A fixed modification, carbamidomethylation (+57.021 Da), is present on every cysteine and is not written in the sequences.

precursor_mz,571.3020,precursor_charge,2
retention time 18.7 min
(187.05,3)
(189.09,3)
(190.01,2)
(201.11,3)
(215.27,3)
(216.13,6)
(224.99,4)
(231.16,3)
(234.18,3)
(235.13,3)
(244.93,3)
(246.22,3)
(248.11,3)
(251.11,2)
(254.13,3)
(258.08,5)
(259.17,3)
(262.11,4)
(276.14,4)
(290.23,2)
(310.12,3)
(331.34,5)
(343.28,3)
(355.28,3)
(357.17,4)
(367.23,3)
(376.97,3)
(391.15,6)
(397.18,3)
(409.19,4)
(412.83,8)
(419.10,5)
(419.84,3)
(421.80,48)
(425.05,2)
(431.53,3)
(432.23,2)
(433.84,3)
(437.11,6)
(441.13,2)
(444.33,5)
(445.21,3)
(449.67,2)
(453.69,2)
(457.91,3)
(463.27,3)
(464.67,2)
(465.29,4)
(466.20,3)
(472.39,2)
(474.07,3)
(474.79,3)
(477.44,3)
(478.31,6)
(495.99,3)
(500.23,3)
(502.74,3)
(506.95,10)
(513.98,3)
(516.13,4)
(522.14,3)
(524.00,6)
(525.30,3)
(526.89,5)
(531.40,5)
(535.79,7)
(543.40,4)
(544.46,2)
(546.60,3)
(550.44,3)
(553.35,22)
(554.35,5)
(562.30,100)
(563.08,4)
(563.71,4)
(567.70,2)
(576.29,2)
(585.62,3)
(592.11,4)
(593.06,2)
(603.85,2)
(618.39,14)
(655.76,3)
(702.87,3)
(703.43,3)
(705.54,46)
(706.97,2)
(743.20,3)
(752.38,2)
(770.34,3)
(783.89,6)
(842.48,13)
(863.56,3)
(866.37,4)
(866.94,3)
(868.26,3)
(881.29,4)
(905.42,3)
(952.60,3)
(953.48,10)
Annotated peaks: y3 +GVR = 331.34 | y4 +I = 444.33 | y5 +S = 531.40 | y6 +S = 618.39 | y7 +S = 705.54 | y8 +H = 842.48 | y8^2+ = 421.80 | y10^2+ +GI = 506.95 | b2 +EG = 187.05 | y8-H2O^2+ = 412.83 | precursor-H2O^2+ = 562.30
Candidates:
1. EGIHSSSIGVR - 0.99
Formula: C47H80N16O17; Calculated mass: 1140.5887 Da; Bonds covered: 8 of 10; Organism: Mus musculus; Observed mass: 1140.589 Da; Order not fixed by the main ion series: G9-R11

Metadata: Origin (species): Mus musculus. The enzyme used for digestion was trypsin. Fragmentation: HCD; instrument: Orbitrap Eclipse. Fragment masses are of low resolution, good to about 0.5 m/z.